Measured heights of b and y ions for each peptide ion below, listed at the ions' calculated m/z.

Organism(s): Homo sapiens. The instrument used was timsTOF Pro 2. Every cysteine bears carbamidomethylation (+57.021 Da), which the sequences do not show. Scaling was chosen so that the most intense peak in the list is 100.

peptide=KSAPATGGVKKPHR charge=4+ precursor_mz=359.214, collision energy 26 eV
287.171 17 b3
312.178 14 y2
333.214 14 y5++
382.748 20 y6++
384.224 14 b4
409.231 100 y3
411.259 9 y7++
439.770 7 y8++
490.293 12 y9++
525.812 15 y10++
537.326 25 y4
665.421 21 y5
821.510 7 y7
878.532 17 y8
1050.617 17 y10

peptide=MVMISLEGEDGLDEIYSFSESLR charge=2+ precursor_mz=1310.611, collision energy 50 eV
231.116 100 b2
362.157 60 b3
375.235 72 y3
475.241 58 b4
504.278 69 y4
562.273 16 b5
591.310 59 y5
675.357 28 b6
738.378 29 y6
804.399 37 b7
825.410 53 y7
861.421 31 b8
988.473 75 y8
990.463 58 b9
1101.557 37 y9
1105.490 72 b10
1162.512 43 b11
1230.600 30 y10
1275.596 13 b12
1345.627 12 y11
1390.623 31 b13
1515.733 48 y13
1519.666 12 b14
1630.760 27 y14

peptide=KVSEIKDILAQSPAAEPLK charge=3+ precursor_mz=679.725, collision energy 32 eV
260.197 27 y2
357.250 23 y3
363.213 100 y7++
457.271 39 b8++
470.759 57 y9++
549.332 31 b10++
557.329 7 y5
613.361 24 b11++
628.366 30 y6
656.877 40 b12++
725.419 31 y7
812.451 6 y8
840.962 40 b16++
905.501 31 y17++
940.510 27 y9
1011.547 23 y10
1097.656 8 b10
1124.631 42 y11

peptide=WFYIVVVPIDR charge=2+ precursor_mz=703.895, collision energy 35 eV
334.155 100 b2
497.218 64 b3
500.283 23 y4
599.351 21 y5
698.420 57 y6
797.488 26 y7
910.572 45 y8
1073.635 21 y9

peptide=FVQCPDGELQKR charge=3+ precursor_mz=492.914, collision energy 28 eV
247.144 17 b2
272.682 40 y4++
303.214 61 y2
337.203 56 y5++
365.714 100 y6++
375.203 31 b3
423.227 31 y7++
431.272 25 y3
471.754 84 y8++
544.357 63 y4
551.769 68 y9++
673.399 32 y5
730.421 8 y6
845.448 64 y7
942.500 66 y8
1102.531 20 y9

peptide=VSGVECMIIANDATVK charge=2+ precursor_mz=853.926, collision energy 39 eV
343.198 70 b4
347.229 95 y3
418.266 89 y4
472.240 40 b5
533.293 24 y5
632.271 29 b6
647.336 100 y6
718.373 98 y7
763.311 39 b7
831.457 68 y8
876.395 21 b8
944.541 65 y9
989.479 27 b9
1060.517 26 b10
1075.582 40 y10
1235.612 45 y11
1364.655 10 y12
1560.740 41 b15

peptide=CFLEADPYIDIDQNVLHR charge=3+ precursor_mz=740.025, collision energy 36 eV
308.106 67 b2
312.178 12 y2
421.190 26 b3
425.262 79 y3
497.775 41 y8++
524.330 71 y4
550.233 48 b4
555.289 100 y9++
611.831 15 y10++
638.373 63 y5
736.297 73 b6
741.889 89 y12++
766.432 62 y6
799.402 59 y13++
833.350 16 b7
834.921 96 y14++
881.459 39 y7
899.442 63 y15++
955.984 26 y16++
994.543 12 y8
996.413 52 b8
1109.570 78 y9
1222.654 77 y10
1385.717 28 y11
1482.770 30 y12

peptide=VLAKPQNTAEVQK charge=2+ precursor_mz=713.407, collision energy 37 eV
275.171 17 y2
374.240 44 y3
412.292 22 b4
503.282 5 y4
574.320 10 y5
637.403 21 b6
675.367 44 y6
789.410 5 y7
852.494 5 b8
923.531 15 b9
1014.521 100 y9
1052.573 18 b10
1151.642 5 b11
1213.654 5 y11

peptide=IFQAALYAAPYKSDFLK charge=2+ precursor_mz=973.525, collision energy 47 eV
389.218 55 b3
407.265 57 y3
460.255 55 b4
522.292 31 y4
531.293 77 b5
609.324 73 y5
644.377 100 b6
807.440 100 b7
878.477 13 b8
949.514 36 b9
997.535 94 y8
1068.572 54 y9
1139.609 13 y10
1302.673 58 y11
1415.757 33 y12
1486.794 27 y13
1557.831 54 y14

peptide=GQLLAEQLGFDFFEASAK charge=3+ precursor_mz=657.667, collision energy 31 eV
299.171 32 b3
305.182 43 y3
412.255 11 b4
505.262 23 y5
612.335 100 b6
652.330 20 y6
780.372 25 y14++
799.398 29 y7
1118.515 62 y10